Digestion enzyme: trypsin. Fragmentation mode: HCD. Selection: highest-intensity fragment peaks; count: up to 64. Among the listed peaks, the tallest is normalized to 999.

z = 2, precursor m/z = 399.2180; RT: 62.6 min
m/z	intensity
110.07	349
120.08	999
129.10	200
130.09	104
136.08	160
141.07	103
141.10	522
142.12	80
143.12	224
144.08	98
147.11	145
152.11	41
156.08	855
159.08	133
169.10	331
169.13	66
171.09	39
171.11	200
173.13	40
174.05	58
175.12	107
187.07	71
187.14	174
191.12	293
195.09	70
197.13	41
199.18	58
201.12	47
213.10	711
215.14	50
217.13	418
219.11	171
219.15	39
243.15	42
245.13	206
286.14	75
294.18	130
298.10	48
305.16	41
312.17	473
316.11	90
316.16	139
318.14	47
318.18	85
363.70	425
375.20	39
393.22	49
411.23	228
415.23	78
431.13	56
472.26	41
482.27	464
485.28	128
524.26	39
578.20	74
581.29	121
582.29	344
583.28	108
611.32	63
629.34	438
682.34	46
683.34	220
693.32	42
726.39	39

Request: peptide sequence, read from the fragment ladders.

Given a precursor m/z of 399.2180 and a charge of 2+, the neutral mass equals 796.421 Da.

The y ions, taken from the C-terminus, build up from water plus a proton (19.018):
y1 156.08: +137.06 = H
y2 213.10: +57.02 = G
y3 312.17: +99.07 = V
y4 411.23: +99.06 = V
y5 482.27: +71.04 = A
y6 629.34: +147.07 = F
y7 726.39: +97.05 = P
Mass difference, last y ion to MH+: 71.04 = A

b ions, from the N-terminus, starting at a proton (1.007):
b2 169.10: +168.09 = a gap consistent with A + P
b3 316.16: +147.06 = F

The peptide APFAVVGH is the match, with a theoretical mass of 796.423 Da.

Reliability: 0.99
Peaks accounted for: 110.07 Imm-H, 120.08 Imm-F, 141.10 a2, 143.12 internal AV-CO, 156.08 y1, 169.10 b2, 171.11 internal AV, 191.12 internal FA-CO, 195.09 y2-H2O, 213.10 y2, 217.13 internal PF-CO, 219.11 internal FA, 245.13 internal PF, 312.17 y3, 316.16 b3, 318.18 internal FAV, 363.70 y7++, 393.22 y4-H2O, 411.23 y4, 415.23 internal PFAV, 482.27 y5, 629.34 y6, 726.39 y7